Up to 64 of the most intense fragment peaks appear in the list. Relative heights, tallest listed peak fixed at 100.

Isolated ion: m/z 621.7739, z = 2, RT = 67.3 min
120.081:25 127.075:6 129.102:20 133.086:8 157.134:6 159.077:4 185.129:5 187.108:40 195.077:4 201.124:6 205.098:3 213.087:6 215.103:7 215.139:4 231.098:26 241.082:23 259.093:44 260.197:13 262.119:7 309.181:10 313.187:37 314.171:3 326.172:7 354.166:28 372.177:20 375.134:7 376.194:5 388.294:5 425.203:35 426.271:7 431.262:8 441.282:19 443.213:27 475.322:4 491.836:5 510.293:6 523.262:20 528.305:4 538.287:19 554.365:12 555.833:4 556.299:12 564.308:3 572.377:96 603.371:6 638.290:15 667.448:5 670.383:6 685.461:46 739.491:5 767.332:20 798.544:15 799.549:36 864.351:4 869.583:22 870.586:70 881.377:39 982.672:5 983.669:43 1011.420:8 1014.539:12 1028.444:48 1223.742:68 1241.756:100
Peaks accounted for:
ion	m/z
imm. F	120.081
a2	187.108
b2	215.103
y3	376.194
y4	523.262
y5	638.290
y6	767.332
y7-17	864.351
y7	881.377
y8-17	1011.420
y8	1028.444
Assignment: DVFNEDFSNR [99%]
Modifications: none | Theoretical neutral mass: 1241.5313 Da | Share of listed intensity explained: 19% | Cleavages seen: 6 of 9 | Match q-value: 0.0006 | Protein match: Sentrin-specific protease 5 (SENP5, Q96HI0) | Position in protein: 531-540 | Organism: Homo sapiens | Neutral mass: 1241.533 Da
Probably co-isolated: EEIAIIPSKKL, 2+, precursor 620.88. Ions: b2 259.093, y2 260.197, b3 372.177, y3 388.294, b4 443.213, y4 475.322, b5 556.299, y5 572.377, y6 685.461, y7 798.544, y8 869.583, y9 982.672

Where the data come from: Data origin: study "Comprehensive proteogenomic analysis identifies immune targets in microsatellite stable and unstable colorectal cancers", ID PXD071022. Sampled organism(s): Homo sapiens. Conditions of this sample: material: primary tumor tissue (colon); clinical group: colorectal adenocarcinoma; extract: HLA class I peptides (W6/32 immunoprecipitation). The spectra come from peptides that were not subjected to protease digestion. Spectra from Orbitrap Ascend.